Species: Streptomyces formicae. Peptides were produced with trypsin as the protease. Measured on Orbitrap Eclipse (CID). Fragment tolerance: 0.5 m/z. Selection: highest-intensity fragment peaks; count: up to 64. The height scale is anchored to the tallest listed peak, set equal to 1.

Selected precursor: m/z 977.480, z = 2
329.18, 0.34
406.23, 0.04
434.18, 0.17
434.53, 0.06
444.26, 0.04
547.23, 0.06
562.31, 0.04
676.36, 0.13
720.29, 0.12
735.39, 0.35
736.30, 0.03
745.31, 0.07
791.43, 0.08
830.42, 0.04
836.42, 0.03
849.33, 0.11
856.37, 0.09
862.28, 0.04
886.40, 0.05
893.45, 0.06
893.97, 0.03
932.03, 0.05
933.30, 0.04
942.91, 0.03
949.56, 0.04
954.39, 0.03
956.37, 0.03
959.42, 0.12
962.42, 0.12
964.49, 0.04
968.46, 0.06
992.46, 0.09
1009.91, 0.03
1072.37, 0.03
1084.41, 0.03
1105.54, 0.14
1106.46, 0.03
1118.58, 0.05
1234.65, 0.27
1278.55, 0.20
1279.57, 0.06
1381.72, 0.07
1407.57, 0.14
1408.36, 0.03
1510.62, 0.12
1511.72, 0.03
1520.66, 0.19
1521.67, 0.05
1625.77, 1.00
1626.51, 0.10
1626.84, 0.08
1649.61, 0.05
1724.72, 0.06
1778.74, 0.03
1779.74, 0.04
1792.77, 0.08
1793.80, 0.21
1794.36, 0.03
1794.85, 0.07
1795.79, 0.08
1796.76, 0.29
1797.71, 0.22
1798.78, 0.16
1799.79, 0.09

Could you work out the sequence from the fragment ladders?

A neutral mass of 1952.945 Da follows from the precursor at m/z 977.480 with charge 2+.

y series from the C-terminal end, starting value H2O + H+ (19.018):
y? 329.18: +310.16 = a gap, perhaps F + Y, or M(+15.99) + Y
y? 444.26: +115.08 = D
y? 720.29: +276.03 = a gap, perhaps E + F, or E + M(+15.99), or L/I + Y
y? 849.33: +129.04 = E
y? 962.42: +113.09 = L/I
y? 1118.58: +156.16 = a gap, perhaps R, or G + V
y? 1278.55: +159.97 = C(+57.02)
y? 1407.57: +129.02 = E
y? 1520.66: +113.09 = L/I
Subtract the last y ion from the whole peptide (MH+): 433.29 = E with the terminal +304.21

b series | from N-terminus | start H+ (1.007):
b1 434.18: +433.17 = E with the terminal +304.21
b2 547.23: +113.05 = L/I
b3 676.36: +129.13 = E
b4 836.42: +160.06 = C(+57.02)
b5 893.45: +57.03 = G
b6 992.46: +99.01 = V
b7 1105.54: +113.08 = L/I
b8 1234.65: +129.11 = E
b9 1381.72: +147.07 = F
b10 1510.62: +128.90 = E
b11 1625.77: +115.15 = D
Step from the last b ion to MH+ less water: 310.17 = a gap, perhaps F + Y, or M(+15.99) + Y

That gives (tmtpro)-ELEC(cam)GVLEFED[310.16 Da]; these steps do not settle the rest. L is written for L/I.

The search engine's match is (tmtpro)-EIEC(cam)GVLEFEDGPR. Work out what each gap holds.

The gap of 310.16 is GPR, calculated 310.175.
Total: 1952.947 Da calculated, 1952.945 Da from the precursor.

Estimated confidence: firm, 99%
Matched peaks:
329.18: y3
444.26: y4
720.29: y6
849.33: y7
962.42: y8
1118.58: y10
1278.55: y11
1407.57: y12
1520.66: y13
434.18: b1
547.23: b2
676.36: b3
836.42: b4
893.45: b5
992.46: b6
1105.54: b7
1234.65: b8
1381.72: b9
1510.62: b10
1625.77: b11
406.23: a1
964.49: a6
968.46: p-H2O++
1106.46: b7 13C
1279.57: y11 13C
1511.72: b10 13C
1521.67: y13 13C